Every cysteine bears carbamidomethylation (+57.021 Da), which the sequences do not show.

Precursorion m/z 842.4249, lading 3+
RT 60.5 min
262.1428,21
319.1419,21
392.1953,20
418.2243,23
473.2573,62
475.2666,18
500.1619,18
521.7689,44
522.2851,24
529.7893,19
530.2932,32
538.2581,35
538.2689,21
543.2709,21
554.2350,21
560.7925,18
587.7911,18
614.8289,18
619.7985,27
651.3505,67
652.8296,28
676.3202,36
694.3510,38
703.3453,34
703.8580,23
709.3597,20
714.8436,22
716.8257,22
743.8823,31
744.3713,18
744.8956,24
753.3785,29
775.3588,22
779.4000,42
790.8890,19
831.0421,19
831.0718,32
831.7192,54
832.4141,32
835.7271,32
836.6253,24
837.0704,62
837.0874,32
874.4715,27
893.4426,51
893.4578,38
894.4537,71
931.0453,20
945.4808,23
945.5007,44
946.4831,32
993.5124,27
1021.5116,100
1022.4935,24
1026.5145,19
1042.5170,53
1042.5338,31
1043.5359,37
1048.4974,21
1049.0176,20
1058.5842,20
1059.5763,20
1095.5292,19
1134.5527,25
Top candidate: SRLDTTSIALMDTVQNQLFESR
Confidence: probable, 90%
Competing matches: -
Molecular formula: C106H177N31O38S
Error: -2.5 ppm
Backbone bonds with an ion: 10 of 21
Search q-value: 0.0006
Protein: Transcription regulator TrmB N-terminal domain-containing protein (NEF87_001274, A0ABY6HQY6)
Residues: 154-175
Precursor neutral mass: 2524.253 Da
Order taken from the database: S1-I8, M11-D12, F19-R22
What each peak is:
b9++ 473.2573
b10++ 529.7893
y4 538.2581
y9++ 560.7925
y5 651.3505
b12++ 652.8296
b13-H2O++ 694.3510
b13++ 703.3453
b14-H2O++ 743.8823
b14-NH3++ 744.3713
y6 779.4000
y13++ 790.8890
b8 874.4715
y7 893.4426
b9 945.5007
y8 1021.5116
b10 1058.5842

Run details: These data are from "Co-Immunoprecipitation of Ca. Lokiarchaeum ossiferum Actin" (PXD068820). Sample origin: Candidatus Lokiarchaeum ossiferum. Experimental condition: material: formaldehyde-crosslinked cell lysate; treatment: IgG beads (control); extract: immunoprecipitation, on-bead digest. Protease for the digest: trypsin. Note that the instrument was timsTOF HT.